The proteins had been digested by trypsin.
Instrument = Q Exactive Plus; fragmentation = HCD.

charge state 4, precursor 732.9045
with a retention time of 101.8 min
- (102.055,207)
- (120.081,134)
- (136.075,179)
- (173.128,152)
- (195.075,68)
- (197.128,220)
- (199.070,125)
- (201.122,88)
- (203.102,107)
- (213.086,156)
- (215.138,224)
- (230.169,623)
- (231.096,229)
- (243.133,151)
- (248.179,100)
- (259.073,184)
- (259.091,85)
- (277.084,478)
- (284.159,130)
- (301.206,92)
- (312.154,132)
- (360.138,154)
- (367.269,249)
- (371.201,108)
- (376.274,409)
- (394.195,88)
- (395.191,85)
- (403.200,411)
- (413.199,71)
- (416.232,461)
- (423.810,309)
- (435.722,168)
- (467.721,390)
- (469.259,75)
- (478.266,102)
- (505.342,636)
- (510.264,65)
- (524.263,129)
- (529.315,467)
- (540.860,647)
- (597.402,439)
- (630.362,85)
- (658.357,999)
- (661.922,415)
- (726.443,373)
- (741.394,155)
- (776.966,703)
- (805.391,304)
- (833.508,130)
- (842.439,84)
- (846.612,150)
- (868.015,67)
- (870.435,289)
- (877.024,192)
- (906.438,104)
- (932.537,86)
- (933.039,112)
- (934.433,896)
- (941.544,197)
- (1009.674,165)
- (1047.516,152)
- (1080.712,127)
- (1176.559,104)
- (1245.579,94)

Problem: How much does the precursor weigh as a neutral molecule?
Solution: Take the m/z, subtract 1.00728, multiply what remains by 4, and you get 2927.589 Da.

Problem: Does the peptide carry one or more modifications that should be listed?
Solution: Yes. To report: a TMT 6/10/11-plex tag on the N-terminus, oxidation on M5, deamidation on Q6, a TMT 6/10/11-plex tag on K18 and a TMT 6/10/11-plex tag on K19.

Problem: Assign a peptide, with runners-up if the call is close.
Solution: [TMT6plex]-ADLEM[Oxidation]Q[Deamidated]IESLTEELAYLK[TMT6plex]K[TMT6plex]
Probability correct: 0.99
Next best: none in contention

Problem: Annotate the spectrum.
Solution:
| m/z | ion |
|---|---|
| 102.055 | E immonium |
| 136.075 | Y immonium |
| 173.128 | int(SL-CO) |
| 197.128 | int(LT-H2O) |
| 201.122 | int(SL) |
| 203.102 | int(TE-CO) |
| 213.086 | int(TE-H2O) |
| 215.138 | int(LT) |
| 230.169 | tag ion |
| 231.096 | int(TE) |
| 243.133 | int(LE) |
| 259.073 | int(EM[Oxidation]-H2O) |
| 259.091 | int(EE) |
| 277.084 | int(EM[Oxidation]) |
| 301.206 | b1 |
| 360.138 | int(TEE) |
| 367.269 | y2++ |
| 376.274 | y1 |
| 416.232 | b2 |
| 423.810 | y3++ |
| 505.342 | y4++ |
| 529.315 | b3 |
| 540.860 | y5++ |
| 597.402 | y6++ |
| 630.362 | a4 |
| 658.357 | b4 |
| 661.922 | y7++ |
| 726.443 | y8++ |
| 741.394 | b5-CH4SO |
| 776.966 | y9++ |
| 805.391 | b5 |
| 833.508 | y10++ |
| 846.612 | y3 |
| 868.015 | y11-H2O++ |
| 870.435 | b6-CH4SO |
| 877.024 | y11++ |
| 906.438 | a6 |
| 932.537 | y12-H2O++ |
| 933.039 | y12-NH3++ |
| 934.433 | b6 |
| 941.544 | y12++ |
| 1009.674 | y4 |
| 1047.516 | b7 |
| 1080.712 | y5 |
| 1176.559 | b8 |
| 1245.579 | b9-H2O |

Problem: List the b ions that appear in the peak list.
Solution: b1, b2, b3, b4, b5, b6, b7 and b8.